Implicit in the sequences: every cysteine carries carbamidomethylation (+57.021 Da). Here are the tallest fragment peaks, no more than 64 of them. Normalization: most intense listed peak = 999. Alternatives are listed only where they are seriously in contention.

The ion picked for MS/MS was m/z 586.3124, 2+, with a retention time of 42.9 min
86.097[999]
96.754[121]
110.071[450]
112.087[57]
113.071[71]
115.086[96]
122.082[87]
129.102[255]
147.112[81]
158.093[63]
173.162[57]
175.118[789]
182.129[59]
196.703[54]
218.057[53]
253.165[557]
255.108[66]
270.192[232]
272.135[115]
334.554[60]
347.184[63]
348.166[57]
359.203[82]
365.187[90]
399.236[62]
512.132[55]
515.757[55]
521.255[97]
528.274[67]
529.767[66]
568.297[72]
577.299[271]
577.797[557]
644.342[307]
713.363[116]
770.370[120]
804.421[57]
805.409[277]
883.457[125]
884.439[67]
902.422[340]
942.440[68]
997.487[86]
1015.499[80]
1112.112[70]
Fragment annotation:
y(1) 175.118
y(6) 644.342
y(8) 902.422
y(9)^2+ 529.767
b(2) 270.192
b(3) 399.236
b(4) 528.274
b(6) 713.363
b(7) 770.370
b(8) 883.457
b(9) 997.487
y(1)-NH3 158.093
y(2)-NH3 272.135
y(8)-H2O 884.439
y(9)-NH3^2+ 521.255
b(2)-NH3 253.165
p-H2O^2+ 577.299
p-NH3^2+ 577.797
immonium L/I 86.097
immonium R-NH3 112.087
What it could be:
1) IREEANGLNR 99%
Calculated monoisotopic mass: 1170.6105 Da; Share of listed intensity explained: 67%; Backbone bonds with an ion: 8 of 9; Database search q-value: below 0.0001; Source protein: Uncharacterized protein (TRIADDRAFT_63996, B3RYX3); Location: 286-295; Observed mass: 1170.610 Da

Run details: The sample was sourced from Trichoplax sp. H2. The sample: material: whole animals. Enzymatic digestion was performed using trypsin. Fragmentation by HCD; spectra measured on Q Exactive.